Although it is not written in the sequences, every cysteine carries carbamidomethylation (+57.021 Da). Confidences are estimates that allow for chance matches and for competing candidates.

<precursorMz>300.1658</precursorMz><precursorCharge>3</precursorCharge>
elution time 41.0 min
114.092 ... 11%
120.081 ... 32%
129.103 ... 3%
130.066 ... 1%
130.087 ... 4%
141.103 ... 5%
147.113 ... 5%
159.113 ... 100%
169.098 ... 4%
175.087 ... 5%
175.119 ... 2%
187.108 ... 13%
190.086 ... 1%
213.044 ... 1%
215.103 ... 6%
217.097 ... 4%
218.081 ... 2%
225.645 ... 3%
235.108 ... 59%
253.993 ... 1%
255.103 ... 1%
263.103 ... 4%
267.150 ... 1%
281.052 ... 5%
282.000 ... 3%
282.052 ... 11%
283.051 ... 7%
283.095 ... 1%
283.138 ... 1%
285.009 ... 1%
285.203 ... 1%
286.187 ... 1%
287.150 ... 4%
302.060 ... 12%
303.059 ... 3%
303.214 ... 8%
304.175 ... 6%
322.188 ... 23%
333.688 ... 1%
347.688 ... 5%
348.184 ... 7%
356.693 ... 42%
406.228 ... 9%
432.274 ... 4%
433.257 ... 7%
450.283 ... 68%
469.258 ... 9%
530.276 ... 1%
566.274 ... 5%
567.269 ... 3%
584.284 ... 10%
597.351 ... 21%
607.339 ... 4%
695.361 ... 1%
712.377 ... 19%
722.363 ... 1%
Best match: SVDFFRK (high)
Modified residues: none
Share of listed intensity explained: 76%
Protein match: U3 small nucleolar RNA-associated protein 6 homolog (UTP6, Q9NYH9)
Organism: Homo sapiens
Matched peaks:
114.092 ... 11% ?
120.081 ... 32% F immonium
129.103 ... 3% y1-18
130.066 ... 1% ?
130.087 ... 4% y1-17
141.103 ... 5% ?
147.113 ... 5% y1
159.113 ... 100% a2
169.098 ... 4% b2-18
175.087 ... 5% ?
175.119 ... 2% ?
187.108 ... 13% b2
190.086 ... 1% ?
213.044 ... 1% ?
215.103 ... 6% int(VD)
217.097 ... 4% ?
218.081 ... 2% ?
225.645 ... 3% y3(2+)
235.108 ... 59% int(DF-28)
253.993 ... 1% ?
255.103 ... 1% ?
263.103 ... 4% int(DF)
267.150 ... 1% ?
281.052 ... 5% ?
282.000 ... 3% ?
282.052 ... 11% ?
283.051 ... 7% ?
283.095 ... 1% ?
283.138 ... 1% ?
285.009 ... 1% ?
285.203 ... 1% y2-18
286.187 ... 1% y2-17
287.150 ... 4% ?
302.060 ... 12% ?
303.059 ... 3% ?
303.214 ... 8% y2
304.175 ... 6% int(FR)
322.188 ... 23% ?
333.688 ... 1% ?
347.688 ... 5% y5-18(2+)
348.184 ... 7% y5-17(2+)
356.693 ... 42% y5(2+)
406.228 ... 9% y6(2+)
432.274 ... 4% y3-18
433.257 ... 7% y3-17
450.283 ... 68% y3
469.258 ... 9% ?
530.276 ... 1% ?
566.274 ... 5% int(DFFR)
567.269 ... 3% ?
584.284 ... 10% ?
597.351 ... 21% y4
607.339 ... 4% ?
695.361 ... 1% ?
712.377 ... 19% y5
722.363 ... 1% ?

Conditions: Derived from Homo sapiens. These are HCD spectra.